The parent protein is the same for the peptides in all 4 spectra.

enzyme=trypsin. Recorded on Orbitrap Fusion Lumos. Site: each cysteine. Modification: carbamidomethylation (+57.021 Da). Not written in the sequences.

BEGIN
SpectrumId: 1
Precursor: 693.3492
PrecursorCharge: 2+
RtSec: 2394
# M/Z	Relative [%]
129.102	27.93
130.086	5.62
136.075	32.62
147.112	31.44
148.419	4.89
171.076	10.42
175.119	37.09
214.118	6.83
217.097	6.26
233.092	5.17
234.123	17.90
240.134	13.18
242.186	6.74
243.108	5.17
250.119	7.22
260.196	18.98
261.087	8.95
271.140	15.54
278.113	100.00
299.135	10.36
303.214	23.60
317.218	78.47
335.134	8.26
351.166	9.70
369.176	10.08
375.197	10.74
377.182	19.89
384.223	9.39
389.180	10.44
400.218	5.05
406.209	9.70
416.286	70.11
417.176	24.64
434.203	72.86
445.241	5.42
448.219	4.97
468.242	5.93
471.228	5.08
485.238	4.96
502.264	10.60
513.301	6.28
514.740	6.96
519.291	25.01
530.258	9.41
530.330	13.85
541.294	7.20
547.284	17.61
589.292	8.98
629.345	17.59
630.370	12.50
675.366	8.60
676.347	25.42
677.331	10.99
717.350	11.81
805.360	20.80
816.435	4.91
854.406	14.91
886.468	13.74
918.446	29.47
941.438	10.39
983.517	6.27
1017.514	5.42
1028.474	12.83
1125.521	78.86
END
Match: [Gln->pyro-Glu]-QKEVLEEEDKR [confident, 99%]
Explained peaks:
- 175.119: y1
- 303.214: y2
- 547.284: y4
- 805.360: y6
- 918.446: y7
- 1017.514: y8
- 240.134: b2
- 369.176: b3
- 468.242: b4
- 530.258: y4-NH3
- 351.166: b3-H2O
Probably co-isolated: NFPSSHQVDAER, 2+, precursor 693.82. Ions: y3 375.197, y5 589.292, y6 717.350, y7 854.406, y8 941.438, y9 1028.474, y10 1125.521

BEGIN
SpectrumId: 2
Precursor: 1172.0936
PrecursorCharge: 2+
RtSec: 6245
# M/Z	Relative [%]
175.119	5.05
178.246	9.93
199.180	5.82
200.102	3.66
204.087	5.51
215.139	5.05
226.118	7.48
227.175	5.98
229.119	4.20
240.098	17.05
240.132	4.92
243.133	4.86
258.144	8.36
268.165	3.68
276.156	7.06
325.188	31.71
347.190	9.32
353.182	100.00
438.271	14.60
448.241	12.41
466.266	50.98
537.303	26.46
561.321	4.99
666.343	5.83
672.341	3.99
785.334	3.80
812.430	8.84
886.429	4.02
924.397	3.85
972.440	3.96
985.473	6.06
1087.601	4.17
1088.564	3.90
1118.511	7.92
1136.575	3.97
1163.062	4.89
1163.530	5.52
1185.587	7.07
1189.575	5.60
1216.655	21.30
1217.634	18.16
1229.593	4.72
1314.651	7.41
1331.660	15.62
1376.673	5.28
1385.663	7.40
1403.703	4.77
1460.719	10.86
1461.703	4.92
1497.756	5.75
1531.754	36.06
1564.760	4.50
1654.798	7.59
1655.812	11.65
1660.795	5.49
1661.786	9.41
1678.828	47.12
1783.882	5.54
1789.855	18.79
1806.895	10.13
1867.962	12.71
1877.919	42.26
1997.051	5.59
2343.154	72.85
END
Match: [Gln->pyro-Glu]-QQLLAQFAEDERLEQLTAEK [confident, 99%]
Explained peaks:
- 276.156: y2
- 347.190: y3
- 448.241: y4
- 561.321: y5
- 1087.601: y9
- 1216.655: y10
- 1331.660: y11
- 666.343: y11^2
- 1460.719: y12
- 1531.754: y13
- 1678.828: y14
- 1806.895: y15
- 1877.919: y16
- 240.098: b2
- 353.182: b3
- 466.266: b4
- 537.303: b5
- 812.430: b7
- 1654.798: b14
- 258.144: y2-H2O
- 1314.651: y11-NH3
- 1660.795: y14-H2O
- 1661.786: y14-NH3
- 1789.855: y15-NH3
- 325.188: a3
- 438.271: a4
- 199.180: int. LL-CO
- 200.102: int. AQ
- 215.139: int. LT
- 227.175: int. LL
- 243.133: int. LE
- 1655.812: b14 M+1

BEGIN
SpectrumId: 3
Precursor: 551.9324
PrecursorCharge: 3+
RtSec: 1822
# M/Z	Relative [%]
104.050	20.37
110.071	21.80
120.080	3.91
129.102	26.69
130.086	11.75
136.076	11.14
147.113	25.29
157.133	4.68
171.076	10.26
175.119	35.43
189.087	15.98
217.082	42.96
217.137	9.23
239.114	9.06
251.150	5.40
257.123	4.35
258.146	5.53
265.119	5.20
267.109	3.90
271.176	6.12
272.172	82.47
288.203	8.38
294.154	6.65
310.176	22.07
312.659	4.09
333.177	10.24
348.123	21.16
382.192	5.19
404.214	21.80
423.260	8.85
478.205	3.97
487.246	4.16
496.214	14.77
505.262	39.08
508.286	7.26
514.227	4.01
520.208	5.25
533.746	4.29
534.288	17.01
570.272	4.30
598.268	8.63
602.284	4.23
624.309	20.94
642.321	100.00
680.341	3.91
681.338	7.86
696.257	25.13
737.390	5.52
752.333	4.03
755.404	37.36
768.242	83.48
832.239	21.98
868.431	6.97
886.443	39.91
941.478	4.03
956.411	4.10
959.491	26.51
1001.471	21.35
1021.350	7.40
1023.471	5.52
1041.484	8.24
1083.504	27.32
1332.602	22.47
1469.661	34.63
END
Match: AIHEEDQREEEIR [confident, 99%]
Explained peaks:
- 175.119: y1
- 288.203: y2
- 959.491: y7
- 602.284: y9^2
- 1332.602: y10
- 1469.661: y11
- 271.176: y2-NH3
- 941.478: y7-H2O
- 157.133: a2
- 110.071: H immonium

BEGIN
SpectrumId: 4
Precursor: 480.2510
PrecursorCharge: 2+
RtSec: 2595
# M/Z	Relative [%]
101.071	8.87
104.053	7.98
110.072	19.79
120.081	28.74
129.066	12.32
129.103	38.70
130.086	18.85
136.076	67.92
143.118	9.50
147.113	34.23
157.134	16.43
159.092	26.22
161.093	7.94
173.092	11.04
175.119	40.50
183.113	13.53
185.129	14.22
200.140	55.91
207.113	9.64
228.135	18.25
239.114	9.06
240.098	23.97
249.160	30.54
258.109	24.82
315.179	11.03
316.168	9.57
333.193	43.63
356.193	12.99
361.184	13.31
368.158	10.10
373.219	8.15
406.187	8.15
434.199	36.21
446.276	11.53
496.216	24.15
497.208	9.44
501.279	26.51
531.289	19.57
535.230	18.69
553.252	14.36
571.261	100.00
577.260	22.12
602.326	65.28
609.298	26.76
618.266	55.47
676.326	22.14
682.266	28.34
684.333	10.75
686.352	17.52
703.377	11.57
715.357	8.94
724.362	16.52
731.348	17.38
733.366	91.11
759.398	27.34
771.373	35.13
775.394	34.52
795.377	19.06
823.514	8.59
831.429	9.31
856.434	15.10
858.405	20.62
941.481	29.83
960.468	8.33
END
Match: QQQEIWK [confident, 99%]
Explained peaks:
- 147.113: y1
- 333.193: y2
- 446.276: y3
- 703.377: y5
- 831.429: y6
- 129.103: y1-H2O
- 130.086: y1-NH3
- 315.179: y2-H2O
- 316.168: y2-NH3
- 686.352: y5-NH3
- 239.114: b2-H2O
- 240.098: b2-NH3
- 368.158: b3-NH3
- 496.216: b4-H2O
- 609.298: b5-H2O
- 795.377: b6-H2O
- 101.071: a1
- 159.092: W immonium

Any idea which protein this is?
Meiosis-specific nuclear structural protein 1 (g.12365, A0A1B6FJ99, Cuerna arida).

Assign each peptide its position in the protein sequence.
AIHEEDQREEEIR (52-64), QQQEIWK (80-86), QKEVLEEEDKR (89-99), QQLLAQFAEDERLEQLTAEK (207-226).

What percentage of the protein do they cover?
They cover 51 of 329 residues (16%).